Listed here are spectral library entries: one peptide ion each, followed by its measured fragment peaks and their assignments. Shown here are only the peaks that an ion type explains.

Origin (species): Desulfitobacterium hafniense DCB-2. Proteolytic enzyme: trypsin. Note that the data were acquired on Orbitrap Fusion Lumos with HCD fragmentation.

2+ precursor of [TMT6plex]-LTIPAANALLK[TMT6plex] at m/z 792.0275
{169.10, 66} [int. PA]
{230.17, 885} [tag ion]
{240.14, 67} [int. PAA]
{299.17, 39} [int. NAL]
{315.26, 218} [a(1)]
{343.26, 394} [b(1)]
{376.28, 512} [y(1)]
{416.31, 133} [a(2)]
{425.22, 109} [int. PAANA]
{426.30, 150} [b(2)-H2O]
{444.31, 999} [b(2)]
{489.37, 314} [y(2)]
{529.40, 243} [a(3)]
{538.30, 97} [int. PAANAL]
{539.38, 136} [b(3)-H2O]
{557.39, 542} [b(3)]
{602.45, 129} [y(3)]
{673.49, 118} [y(4)]
{725.48, 84} [b(5)]
{787.53, 140} [y(5)]
{796.52, 67} [b(6)]
{858.57, 165} [y(6)]
{910.56, 118} [b(7)]
{929.61, 53} [y(7)]
{981.60, 142} [b(8)]
{1009.63, 66} [y(8)-NH3]
{1026.66, 994} [y(8)]
{1094.69, 102} [b(9)]
{1139.74, 78} [y(9)]
{1240.79, 145} [y(10)]
Conf.: 99%

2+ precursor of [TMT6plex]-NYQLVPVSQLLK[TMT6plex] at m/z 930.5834
{230.17, 560} [tag ion]
{242.15, 73} [int. QL]
{316.22, 96} [a(1)]
{344.22, 416} [b(1)]
{376.28, 378} [y(1)]
{479.29, 109} [a(2)]
{489.36, 211} [y(2)]
{507.28, 227} [b(2)]
{525.31, 117} [int. PVSQL]
{602.45, 147} [y(3)]
{607.35, 205} [a(3)]
{635.34, 999} [b(3)]
{720.43, 204} [a(4)]
{730.51, 110} [y(4)]
{748.43, 765} [b(4)]
{817.54, 171} [y(5)]
{818.55, 177} [y(5) M+1]
{819.50, 87} [a(5)]
{847.50, 545} [b(5)]
{1013.67, 568} [y(7)]
{1014.67, 653} [y(7) M+1]
{1112.74, 96} [y(8)]
{1113.74, 126} [y(8) M+1]
Conf.: 99%

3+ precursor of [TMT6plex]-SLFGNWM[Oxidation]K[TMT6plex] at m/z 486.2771
{120.08, 168} [immonium F]
{159.09, 999} [immonium W]
{230.17, 566} [tag ion]
{289.21, 56} [a(1)]
{317.21, 279} [b(1)]
{346.69, 34} [y(3)-NH3^2+]
{376.28, 722} [y(1)]
{402.30, 138} [a(2)]
{430.29, 470} [b(2)]
{459.32, 640} [y(2)-CH4SO]
{523.32, 266} [y(2)]
{549.37, 92} [a(3)]
{577.36, 269} [b(3)]
{634.38, 343} [b(4)]
{645.40, 63} [y(3)-CH4SO]
{720.43, 164} [a(5)]
{748.43, 386} [b(5)]
Conf.: 99%